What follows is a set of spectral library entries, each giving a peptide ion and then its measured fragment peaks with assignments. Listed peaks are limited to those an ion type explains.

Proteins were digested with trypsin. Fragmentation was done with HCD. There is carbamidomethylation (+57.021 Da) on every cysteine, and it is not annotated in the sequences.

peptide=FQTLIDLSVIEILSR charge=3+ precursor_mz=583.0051
(730.4404,100) <y6>
(617.3582,89) <y5>
(599.3517,19) <y5-H2O>
(488.3184,74) <y4>
(377.1797,17) <b3>
(375.2329,36) <y3>
(359.1689,30) <b3-H2O>
(276.1326,30) <b2>
(262.1502,47) <y2>
(245.1233,25) <y2-NH3>
(243.1333,60) <internal-IE>
(229.1171,21) <internal-ID>
(215.1379,60) <internal-TL>
(201.1230,40) <internal-LS>
(187.1432,34) <internal-TL-CO>
(175.1182,79) <y1>
(158.0914,29) <y1-NH3>
Match confidence: 0.99